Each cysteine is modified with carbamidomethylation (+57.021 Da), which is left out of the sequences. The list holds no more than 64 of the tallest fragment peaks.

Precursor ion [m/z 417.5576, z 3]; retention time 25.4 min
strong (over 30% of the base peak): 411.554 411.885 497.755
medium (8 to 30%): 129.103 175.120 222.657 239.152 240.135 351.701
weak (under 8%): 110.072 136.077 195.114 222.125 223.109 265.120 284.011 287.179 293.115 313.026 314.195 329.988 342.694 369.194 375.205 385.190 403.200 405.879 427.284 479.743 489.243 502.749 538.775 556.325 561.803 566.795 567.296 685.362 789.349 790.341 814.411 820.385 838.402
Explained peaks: 136.077 [immonium Y], 175.120 [y1], 222.657 [y3 2+], 239.152 [b2-H2O], 240.135 [b2-NH3], 265.120 [YE-CO internal], 287.179 [y4 2+], 293.115 [YE internal], 314.195 [y2-NH3], 342.694 [y5-H2O 2+], 351.701 [y5 2+], 403.200 [b3-NH3], 411.554 [prec-H2O 3+], 411.885 [prec-NH3 3+], 427.284 [y3-NH3], 489.243 [y7-NH3 2+], 497.755 [y7 2+], 538.775 [b8 2+], 556.325 [y4-NH3], 561.803 [y8 2+], 685.362 [y5-NH3], 789.349 [b6-H2O], 814.411 [y6-NH3]
Hits:
  QKYEEEIRR - secure
Modified residues: none; Molecular formula: C53H87N17O18; Error: +7.6 ppm; Bonds covered: 6 of 8; Organism: Homo sapiens

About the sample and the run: The sample was sourced from Homo sapiens. Protein cleavage by trypsin. Spectra were acquired by HCD fragmentation.